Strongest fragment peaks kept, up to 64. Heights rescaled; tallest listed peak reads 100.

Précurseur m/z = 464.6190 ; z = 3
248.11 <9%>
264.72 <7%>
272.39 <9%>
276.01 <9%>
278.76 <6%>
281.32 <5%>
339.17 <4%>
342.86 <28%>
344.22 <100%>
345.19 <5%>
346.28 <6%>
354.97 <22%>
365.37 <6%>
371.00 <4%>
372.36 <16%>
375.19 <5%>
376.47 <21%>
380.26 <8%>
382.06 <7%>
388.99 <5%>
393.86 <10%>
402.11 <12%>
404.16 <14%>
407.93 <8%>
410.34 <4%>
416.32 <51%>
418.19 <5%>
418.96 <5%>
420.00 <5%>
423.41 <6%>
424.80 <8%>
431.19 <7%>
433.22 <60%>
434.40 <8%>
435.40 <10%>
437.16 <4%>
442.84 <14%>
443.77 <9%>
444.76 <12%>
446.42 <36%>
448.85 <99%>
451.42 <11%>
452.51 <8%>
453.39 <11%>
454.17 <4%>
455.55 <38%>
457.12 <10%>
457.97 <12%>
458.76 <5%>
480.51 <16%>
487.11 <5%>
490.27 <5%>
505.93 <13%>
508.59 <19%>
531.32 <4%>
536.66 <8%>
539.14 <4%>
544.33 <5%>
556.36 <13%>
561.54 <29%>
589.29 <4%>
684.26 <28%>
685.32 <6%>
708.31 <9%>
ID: (tmt)-GK(ac)VQFQGK(tmt) (confidence 99%)
Molecular formula: C58[13C]8H108N14[15N]2O16 | Precursor error: +1.0 ppm | Explained intensity: 27% | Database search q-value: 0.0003 | Protein: Lupus La protein (SSB, P05455) | Residues: 353-360 | Observed mass: 1390.835 Da | Order not fixed by the main ion series: G1-K2, G7-K8
Interpreted peaks: b4++ = 342.86, y4++ = 354.97, b5++ = 416.32, y2 = 433.22, y2 M+1 = 434.40, b2 = 457.12, b6++ = 480.51, b3 = 556.36, b4 = 684.26, b4 M+1 = 685.32, y4 = 708.31

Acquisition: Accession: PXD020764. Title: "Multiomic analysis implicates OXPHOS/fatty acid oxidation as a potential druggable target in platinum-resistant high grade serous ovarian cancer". The sample was prepared from Homo sapiens. Conditions of this sample: material: cells; health: high grade serous ovarian cancer; extract: acetyl-lysine peptide enrichment (acetylome); multiplexed conditions: cell line pairs (platinum-sensitive and resistant), carboplatin 8 h, 24 h or vehicle, plus bridge channel. Enzymatic digestion was performed using trypsin. Fragmentation: CID; instrument: Orbitrap Fusion. Fragment masses are of low resolution, good to about 0.5 m/z.